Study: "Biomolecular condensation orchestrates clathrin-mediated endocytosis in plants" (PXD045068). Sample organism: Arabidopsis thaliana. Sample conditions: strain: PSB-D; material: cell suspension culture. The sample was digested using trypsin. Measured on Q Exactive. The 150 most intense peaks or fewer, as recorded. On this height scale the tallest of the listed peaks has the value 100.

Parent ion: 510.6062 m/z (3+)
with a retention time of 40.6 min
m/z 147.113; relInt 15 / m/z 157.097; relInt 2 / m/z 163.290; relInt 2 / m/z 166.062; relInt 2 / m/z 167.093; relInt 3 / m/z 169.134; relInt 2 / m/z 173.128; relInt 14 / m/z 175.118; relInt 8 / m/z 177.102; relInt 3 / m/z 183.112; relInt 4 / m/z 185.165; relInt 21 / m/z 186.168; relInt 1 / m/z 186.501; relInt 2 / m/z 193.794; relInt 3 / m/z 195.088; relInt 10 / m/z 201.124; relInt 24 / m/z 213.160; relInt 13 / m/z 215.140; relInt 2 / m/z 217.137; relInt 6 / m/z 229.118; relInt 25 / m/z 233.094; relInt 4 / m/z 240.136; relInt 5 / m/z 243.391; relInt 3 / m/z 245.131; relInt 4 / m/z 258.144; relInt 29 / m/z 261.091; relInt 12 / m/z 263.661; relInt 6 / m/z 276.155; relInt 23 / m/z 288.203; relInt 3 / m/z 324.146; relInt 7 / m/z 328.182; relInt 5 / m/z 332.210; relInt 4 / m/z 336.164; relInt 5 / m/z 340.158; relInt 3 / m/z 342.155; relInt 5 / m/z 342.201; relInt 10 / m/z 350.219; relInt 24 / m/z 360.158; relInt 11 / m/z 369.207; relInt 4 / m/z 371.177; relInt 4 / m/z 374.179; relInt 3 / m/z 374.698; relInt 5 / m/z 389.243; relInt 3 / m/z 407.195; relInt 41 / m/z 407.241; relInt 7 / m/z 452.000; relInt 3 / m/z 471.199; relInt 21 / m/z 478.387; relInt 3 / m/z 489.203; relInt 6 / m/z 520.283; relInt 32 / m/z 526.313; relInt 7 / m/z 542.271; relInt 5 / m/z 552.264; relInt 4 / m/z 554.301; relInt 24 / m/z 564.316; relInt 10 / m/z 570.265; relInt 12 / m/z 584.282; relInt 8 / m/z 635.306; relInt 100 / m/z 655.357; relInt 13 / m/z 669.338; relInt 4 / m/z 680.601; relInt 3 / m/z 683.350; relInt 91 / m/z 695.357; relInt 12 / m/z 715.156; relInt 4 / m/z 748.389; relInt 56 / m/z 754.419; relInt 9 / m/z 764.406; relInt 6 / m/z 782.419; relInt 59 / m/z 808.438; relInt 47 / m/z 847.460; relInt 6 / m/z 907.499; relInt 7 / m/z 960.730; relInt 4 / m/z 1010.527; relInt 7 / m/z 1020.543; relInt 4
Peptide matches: {"VIHGFEVLDIMEK": 0.99}
Chemical formula: C70H112N16O20S
Monoisotopic mass: 1528.7960 Da
Precursor error: +0.5 ppm
Share of listed intensity explained: 76%
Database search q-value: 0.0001
Residues whose order the peaks leave open: V1-I2
Interpreted peaks:
  147.113 y1
  167.093 int HG-CO
  185.165 a2
  186.168 a2 isotope
  195.088 int HG
  201.124 int EV-CO
  213.160 b2
  217.137 int IM-CO
  229.118 int EV
  233.094 int ME-CO
  245.131 int IM
  258.144 y2-H2O
  261.091 int ME
  276.155 y2
  332.210 b3-H2O
  342.155 int HGF
  342.201 int EVL
  350.219 b3
  360.158 int DIM
  374.698 y6++
  407.195 y3
  407.241 b4
  471.199 int HGFE
  489.203 int DIME
  520.283 y4
  526.313 a5
  554.301 b5
  635.306 y5
  655.357 a6
  683.350 b6
  748.389 y6
  754.419 a7
  764.406 b7-H2O
  782.419 b7
  847.460 y7
  1010.527 b9